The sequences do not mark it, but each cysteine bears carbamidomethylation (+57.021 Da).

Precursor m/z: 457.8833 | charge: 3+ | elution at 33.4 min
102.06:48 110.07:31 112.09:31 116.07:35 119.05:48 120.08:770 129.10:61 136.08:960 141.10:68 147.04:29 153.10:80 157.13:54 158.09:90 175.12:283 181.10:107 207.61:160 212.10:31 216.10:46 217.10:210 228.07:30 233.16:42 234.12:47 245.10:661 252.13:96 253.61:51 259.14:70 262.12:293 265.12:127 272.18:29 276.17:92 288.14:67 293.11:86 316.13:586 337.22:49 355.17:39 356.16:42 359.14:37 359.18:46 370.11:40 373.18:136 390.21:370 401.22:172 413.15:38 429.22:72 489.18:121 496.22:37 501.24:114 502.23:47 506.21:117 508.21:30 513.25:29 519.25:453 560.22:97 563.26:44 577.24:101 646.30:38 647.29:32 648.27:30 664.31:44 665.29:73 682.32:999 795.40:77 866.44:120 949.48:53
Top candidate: FNPM[Oxidation]AIYENTR (99%)
Calculated monoisotopic mass: 1370.6289 Da | Error: -0.6 ppm | Intensity explained: 80% | Taxon: Homo sapiens | Observed mass: 1370.628 Da
Peaks accounted for: y5 682.32, imm(Y) 136.08, imm(F) 120.08, b2-NH3 245.10, internal PM[Oxidation]A 316.13, y4 519.25, y3 390.21, b2 262.12, y1 175.12, y3-NH3 373.18, internal YE-CO 265.12, b4-NH3 489.18, y7 866.44, b4 506.21, y4-H2O 501.24, b5 577.24, b5-NH3 560.22, y2 276.17, y1-NH3 158.09, internal YE 293.11, y6 795.40, y5-NH3 665.29, internal PM[Oxidation]AI 429.22, y2-NH3 259.14, y8-CH4SO 949.48, imm(E) 102.06, a2 234.12, internal NT 216.10, y5-H2O 664.31, internal NPM[Oxidation] 359.14, imm(R-NH3) 112.09, internal NP 212.10, internal YENT 508.21, b5-CH4SO 513.25

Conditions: The sample originates from Homo sapiens. Experimental condition: material: ejaculated spermatozoa. Digestion: trypsin. Peptide fragmentation: HCD.